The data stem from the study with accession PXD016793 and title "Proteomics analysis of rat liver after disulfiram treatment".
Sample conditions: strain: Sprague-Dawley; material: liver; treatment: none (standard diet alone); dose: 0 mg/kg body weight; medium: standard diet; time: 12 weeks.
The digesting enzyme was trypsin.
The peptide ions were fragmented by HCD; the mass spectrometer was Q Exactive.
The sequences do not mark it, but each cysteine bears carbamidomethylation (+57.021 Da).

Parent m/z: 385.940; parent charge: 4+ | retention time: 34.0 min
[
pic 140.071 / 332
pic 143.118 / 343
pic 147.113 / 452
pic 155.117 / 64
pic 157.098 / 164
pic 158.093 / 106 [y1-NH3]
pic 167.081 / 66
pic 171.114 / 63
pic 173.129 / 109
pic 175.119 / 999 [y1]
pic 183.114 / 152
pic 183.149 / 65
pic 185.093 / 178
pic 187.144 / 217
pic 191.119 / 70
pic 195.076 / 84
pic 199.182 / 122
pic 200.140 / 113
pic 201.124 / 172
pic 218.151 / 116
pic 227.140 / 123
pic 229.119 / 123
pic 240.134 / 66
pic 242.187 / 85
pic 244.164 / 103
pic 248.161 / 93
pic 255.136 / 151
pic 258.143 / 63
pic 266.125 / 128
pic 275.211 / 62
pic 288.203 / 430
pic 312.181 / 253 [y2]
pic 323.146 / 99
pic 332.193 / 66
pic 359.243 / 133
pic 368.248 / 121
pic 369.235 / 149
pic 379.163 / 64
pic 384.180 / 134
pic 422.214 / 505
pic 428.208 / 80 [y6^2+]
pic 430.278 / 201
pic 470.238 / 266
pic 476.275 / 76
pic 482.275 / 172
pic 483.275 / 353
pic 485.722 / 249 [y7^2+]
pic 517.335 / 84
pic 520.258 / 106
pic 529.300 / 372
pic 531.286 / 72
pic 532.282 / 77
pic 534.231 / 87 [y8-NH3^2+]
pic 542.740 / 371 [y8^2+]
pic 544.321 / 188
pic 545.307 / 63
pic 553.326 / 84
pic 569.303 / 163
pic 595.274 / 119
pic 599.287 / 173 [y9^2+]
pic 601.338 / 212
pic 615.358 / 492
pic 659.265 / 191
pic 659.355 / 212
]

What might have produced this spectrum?
ETILNDREEEHR
Reliability: 0.99

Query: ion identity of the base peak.
m/z 175.119 represents y1, namely the last residue (R), charge 1+.

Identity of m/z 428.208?
The peak at m/z 428.208 is assigned to y6^2+, which represents the last 6 residues (REEEHR), charge 2+.